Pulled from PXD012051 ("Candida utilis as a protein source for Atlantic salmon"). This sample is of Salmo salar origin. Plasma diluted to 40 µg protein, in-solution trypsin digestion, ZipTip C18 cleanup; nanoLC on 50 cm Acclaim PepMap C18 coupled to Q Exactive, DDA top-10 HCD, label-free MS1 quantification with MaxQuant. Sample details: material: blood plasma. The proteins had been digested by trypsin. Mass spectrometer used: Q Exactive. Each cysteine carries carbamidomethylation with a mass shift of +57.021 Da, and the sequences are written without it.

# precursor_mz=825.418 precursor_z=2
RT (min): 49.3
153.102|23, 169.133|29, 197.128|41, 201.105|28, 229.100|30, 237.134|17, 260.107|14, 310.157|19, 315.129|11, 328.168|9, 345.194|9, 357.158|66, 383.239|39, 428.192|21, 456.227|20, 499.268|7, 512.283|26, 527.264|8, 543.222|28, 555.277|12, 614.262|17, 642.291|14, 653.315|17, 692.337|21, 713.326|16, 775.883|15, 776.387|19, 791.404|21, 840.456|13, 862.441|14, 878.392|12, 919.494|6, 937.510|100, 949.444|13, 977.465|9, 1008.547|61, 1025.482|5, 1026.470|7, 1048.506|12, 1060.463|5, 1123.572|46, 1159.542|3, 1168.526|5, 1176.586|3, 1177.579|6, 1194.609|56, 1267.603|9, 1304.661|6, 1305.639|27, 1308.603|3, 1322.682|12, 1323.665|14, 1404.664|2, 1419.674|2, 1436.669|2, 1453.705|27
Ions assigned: 383.239 is y3, 512.283 is y4, 840.456 is y7, 937.510 is y8, 1008.547 is y9, 1123.572 is y10, 1194.609 is y11, 1453.705 is y13, 775.883 is y14^2+, 197.128 is b2, 328.168 is b3, 456.227 is b4, 527.264 is b5, 642.291 is b6, 713.326 is b7, 1267.603 is b12, 1404.664 is b13, 919.494 is y8-H2O, 1177.579 is y11-NH3, 1304.661 is y12-H2O, 1305.639 is y12-NH3, 1436.669 is y13-NH3, 310.157 is b3-H2O, 169.133 is a2, 499.268 is a5, 201.105 is internal-PM-CO, 229.100 is internal-PM, 237.134 is internal-HV, 260.107 is internal-MQ, 315.129 is internal-QAD, 357.158 is internal-PMQ, 428.192 is internal-PMQA, 543.222 is internal-PMQAD, 555.277 is internal-PSQLE, 614.262 is internal-PMQADA, 692.337 is internal-PSQLEH, 776.387 is y14^2+ 13C
Proposed sequence: VPMQADAPSQLEHVK, probability 99%
Modified residues: none | Chemical formula: C71H116N20O23S | Calculated monoisotopic mass: 1648.8243 Da | Intensity explained: 82% | Species: Salmo salar | Order not shown by the fragments: S9-L11, V14-K15